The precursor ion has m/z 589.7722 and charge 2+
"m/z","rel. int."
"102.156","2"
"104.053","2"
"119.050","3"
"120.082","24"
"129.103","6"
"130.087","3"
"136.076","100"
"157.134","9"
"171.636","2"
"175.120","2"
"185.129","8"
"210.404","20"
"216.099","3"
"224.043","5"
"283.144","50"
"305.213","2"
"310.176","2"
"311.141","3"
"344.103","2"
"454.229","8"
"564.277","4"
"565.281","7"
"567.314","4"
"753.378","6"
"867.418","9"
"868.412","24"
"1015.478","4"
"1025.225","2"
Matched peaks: 310.176 y2 | 454.229 y4 | 567.314 y5 | 753.378 y7 | 868.412 y8 | 1015.478 y9 | 311.141 b2 | 129.103 y1-H2O | 130.087 y1-NH3 | 283.144 a2 | 120.082 imm. F | 136.076 imm. Y
Possible peptides:
#1 YFDGQ(+0.98)IGSYK: 95%
Chemical formula: C55H75N11O18; Monoisotopic mass: 1177.5292 Da; Precursor mass error: +0.6 ppm; Matched intensity: 74%; Backbone bonds with an ion: 6 of 9; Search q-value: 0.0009; Protein match: Methionine--tRNA ligase (metG, P37465); Organism: Bacillus subtilis; Precursor neutral mass: 1177.530 Da

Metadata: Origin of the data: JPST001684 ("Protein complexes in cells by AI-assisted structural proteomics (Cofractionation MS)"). Biological source: Bacillus subtilis subsp. subtilis str. 168. The sample: strain: 168. Proteins were cut into peptides with trypsin. Instrument: Q Exactive.